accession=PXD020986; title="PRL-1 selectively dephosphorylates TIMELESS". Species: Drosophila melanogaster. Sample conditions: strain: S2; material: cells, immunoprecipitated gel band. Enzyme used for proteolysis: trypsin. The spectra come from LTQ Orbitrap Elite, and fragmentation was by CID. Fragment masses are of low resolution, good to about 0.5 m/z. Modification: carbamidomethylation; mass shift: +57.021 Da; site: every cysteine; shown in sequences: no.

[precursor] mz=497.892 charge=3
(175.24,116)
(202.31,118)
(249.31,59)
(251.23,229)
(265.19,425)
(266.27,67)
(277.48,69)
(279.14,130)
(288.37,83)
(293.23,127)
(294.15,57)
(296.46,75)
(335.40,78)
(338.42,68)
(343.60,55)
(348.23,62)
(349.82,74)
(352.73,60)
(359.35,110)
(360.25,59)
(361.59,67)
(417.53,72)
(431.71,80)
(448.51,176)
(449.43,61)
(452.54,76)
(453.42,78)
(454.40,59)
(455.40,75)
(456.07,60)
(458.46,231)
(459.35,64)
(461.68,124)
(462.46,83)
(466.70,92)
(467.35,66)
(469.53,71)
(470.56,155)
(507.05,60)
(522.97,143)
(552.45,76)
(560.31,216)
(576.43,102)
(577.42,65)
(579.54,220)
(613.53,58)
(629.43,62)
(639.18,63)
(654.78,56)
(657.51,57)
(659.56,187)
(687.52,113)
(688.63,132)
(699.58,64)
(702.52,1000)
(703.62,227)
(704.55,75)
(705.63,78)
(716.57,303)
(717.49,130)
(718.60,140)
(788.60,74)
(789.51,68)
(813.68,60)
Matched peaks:
y1 +R 175.24
y2 +C 335.40
y4 +QI 576.43
y7++ +VEQ 466.70
b6 560.31
b10++ 522.97
b11++ +I 579.54
b12++ +C 659.56
y5-NH3 687.52
Proposed peptide: PSGTGCVEQQICR
Conf.: confident, 99%
Competing matches: none
Modifications: only the fixed ones
Theoretical neutral mass: 1490.6606 Da
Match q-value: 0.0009
Protein: Period circadian protein (per, P07663)
Taxon: Drosophila melanogaster
Residues the ladder does not order: P1-C6, V7-Q9